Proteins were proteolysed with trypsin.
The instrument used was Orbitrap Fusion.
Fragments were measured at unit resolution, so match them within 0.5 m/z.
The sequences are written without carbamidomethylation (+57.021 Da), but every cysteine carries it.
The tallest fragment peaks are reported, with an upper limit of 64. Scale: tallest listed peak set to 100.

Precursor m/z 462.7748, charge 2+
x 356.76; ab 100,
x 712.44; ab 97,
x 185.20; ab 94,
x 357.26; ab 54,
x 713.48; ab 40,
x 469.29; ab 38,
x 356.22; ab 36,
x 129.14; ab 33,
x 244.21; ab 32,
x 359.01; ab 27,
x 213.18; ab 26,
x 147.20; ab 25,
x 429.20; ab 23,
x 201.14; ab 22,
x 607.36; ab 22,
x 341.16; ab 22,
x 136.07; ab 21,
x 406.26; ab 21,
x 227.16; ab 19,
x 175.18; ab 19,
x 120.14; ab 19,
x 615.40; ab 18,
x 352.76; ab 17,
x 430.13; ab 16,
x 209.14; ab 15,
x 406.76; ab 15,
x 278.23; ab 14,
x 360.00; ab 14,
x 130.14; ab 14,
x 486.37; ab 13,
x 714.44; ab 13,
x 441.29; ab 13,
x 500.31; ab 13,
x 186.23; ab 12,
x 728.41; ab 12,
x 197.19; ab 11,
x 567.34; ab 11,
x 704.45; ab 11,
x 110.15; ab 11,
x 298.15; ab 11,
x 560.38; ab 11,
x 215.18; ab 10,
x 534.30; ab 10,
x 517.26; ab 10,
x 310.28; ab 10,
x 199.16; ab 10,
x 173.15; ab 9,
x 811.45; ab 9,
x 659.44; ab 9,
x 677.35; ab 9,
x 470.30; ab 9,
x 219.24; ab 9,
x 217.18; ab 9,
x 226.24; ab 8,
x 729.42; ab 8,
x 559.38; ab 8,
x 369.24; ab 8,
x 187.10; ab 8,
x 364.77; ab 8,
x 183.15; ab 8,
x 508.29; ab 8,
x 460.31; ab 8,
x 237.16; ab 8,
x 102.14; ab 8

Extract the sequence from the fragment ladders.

The precursor at m/z 462.7748 with charge 2+ has a neutral mass of 923.535 Da.

y-ion ladder, read starting at the C-terminus, from H2O plus a proton (19.018):
y1 147.20: +128.18 = K/Q
y2 244.21: +97.01 = P
y3 357.26: +113.05 = L/I
y4 486.37: +129.11 = E
y5 615.40: +129.03 = E
y6 712.44: +97.04 = P
Delta (MH+ - last y): 212.10 = a gap that may be D + P, or L/I + V (this step gives no order)

b ions, from the N-terminus, starting at a proton (1.007):
b2 213.18: +212.17 = a gap that may be D + P, or L/I + V (this step gives no order)
b3 310.28: +97.10 = P

These singly charged ions give only part of the sequence: <212.17>PEELP(K/Q). Leu and Ile weigh the same, so both are written L.

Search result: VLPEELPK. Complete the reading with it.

Gap 212.17 -> VL (212.152)
Its calculated mass is 923.533 Da, and the precursor gives 923.535.

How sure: 98%
Marked peaks: 129.14 y1-H2O; 147.20 y1; 185.20 a2; 213.18 b2; 226.24 y2-H2O; 227.16 y2-NH3; 244.21 y2; 310.28 b3; 356.76 y6++; 357.26 y3; 469.29 y4-NH3; 470.30 y4-NH3 13C; 486.37 y4; 615.40 y5; 712.44 y6; 713.48 y6 13C